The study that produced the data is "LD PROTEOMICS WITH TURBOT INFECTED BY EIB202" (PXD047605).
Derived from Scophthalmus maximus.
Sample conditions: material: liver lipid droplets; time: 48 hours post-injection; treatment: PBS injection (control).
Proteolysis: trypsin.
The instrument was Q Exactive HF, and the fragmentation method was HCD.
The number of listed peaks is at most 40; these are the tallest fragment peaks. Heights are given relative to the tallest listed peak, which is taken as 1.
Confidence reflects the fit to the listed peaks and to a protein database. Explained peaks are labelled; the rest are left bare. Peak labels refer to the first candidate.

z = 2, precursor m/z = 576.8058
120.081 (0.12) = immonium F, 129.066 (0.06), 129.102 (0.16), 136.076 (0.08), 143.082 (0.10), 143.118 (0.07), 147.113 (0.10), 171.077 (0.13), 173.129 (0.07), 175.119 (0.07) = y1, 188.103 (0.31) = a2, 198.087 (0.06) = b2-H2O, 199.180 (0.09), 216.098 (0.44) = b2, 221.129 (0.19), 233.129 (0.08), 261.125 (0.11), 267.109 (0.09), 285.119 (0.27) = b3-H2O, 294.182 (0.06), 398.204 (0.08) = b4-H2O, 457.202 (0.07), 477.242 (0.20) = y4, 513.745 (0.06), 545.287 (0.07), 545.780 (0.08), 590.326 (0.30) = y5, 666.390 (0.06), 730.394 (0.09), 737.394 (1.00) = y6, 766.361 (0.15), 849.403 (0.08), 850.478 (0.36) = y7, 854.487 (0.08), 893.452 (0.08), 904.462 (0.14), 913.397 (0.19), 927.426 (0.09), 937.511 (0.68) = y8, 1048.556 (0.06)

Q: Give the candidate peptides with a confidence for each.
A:
1. NTSIFINTSR [0.99]